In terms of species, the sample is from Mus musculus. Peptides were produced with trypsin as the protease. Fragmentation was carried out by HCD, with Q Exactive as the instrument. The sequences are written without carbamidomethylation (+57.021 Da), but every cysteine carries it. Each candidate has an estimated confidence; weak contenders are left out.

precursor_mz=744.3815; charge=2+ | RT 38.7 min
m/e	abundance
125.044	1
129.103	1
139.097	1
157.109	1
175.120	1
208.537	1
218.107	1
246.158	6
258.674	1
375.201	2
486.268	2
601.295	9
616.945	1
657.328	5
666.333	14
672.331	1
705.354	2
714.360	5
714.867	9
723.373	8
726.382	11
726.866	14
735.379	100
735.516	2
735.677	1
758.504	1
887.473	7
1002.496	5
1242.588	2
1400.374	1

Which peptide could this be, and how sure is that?
1) RSIEDRVQEEAR	confident

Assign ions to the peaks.
* 175.12 = y1
* 246.16 = y2
* 375.20 = y3
* 887.47 = y7
* 1002.50 = y8
* 666.33 = y11++
* 486.27 = b4
* 601.30 = b5
* 657.33 = b11++
* 157.11 = y1-H2O
* 735.38 = precursor-H2O++